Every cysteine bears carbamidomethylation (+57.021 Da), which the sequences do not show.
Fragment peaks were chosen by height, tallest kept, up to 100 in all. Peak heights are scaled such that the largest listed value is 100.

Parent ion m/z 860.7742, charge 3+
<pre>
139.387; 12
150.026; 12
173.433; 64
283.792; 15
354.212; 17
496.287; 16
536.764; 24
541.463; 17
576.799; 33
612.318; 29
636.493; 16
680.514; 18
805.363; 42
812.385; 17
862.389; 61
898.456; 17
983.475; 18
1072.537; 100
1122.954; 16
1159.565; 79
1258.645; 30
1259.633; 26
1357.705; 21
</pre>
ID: APQKPGGTIACAAVVSPLGPSASSDNK
Est. probability: 90%
Chemical formula: C109H182N32O38S
Monoisotopic mass: 2579.3014 Da
Explained intensity: 60%
Bonds covered: 7 of 26
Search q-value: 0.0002
From protein: Coiled-coil domain-containing protein 73 (Ccdc73, Q8CDM4)
Residues: 686-712
Taxon: Mus musculus
Precursor neutral mass: 2579.301 Da
Order not shown by the fragments: A1-A12, P17-L18, P20-K27
Peaks accounted for:
| m/z | ion |
|---|---|
| 805.363 | y8 |
| 862.389 | y9 |
| 1072.537 | y11 |
| 536.764 | y11 2+ |
| 1159.565 | y12 |
| 1258.645 | y13 |
| 1357.705 | y14 |
| 576.799 | b12 2+ |
| 612.318 | b13 2+ |

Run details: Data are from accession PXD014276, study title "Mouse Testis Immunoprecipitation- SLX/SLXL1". The sample was prepared from Mus musculus. Experimental condition: material: testis lysate; treatment: SLX/SLXL1 antibody immunoprecipitation. The digesting enzyme was trypsin. The method of fragmentation was HCD.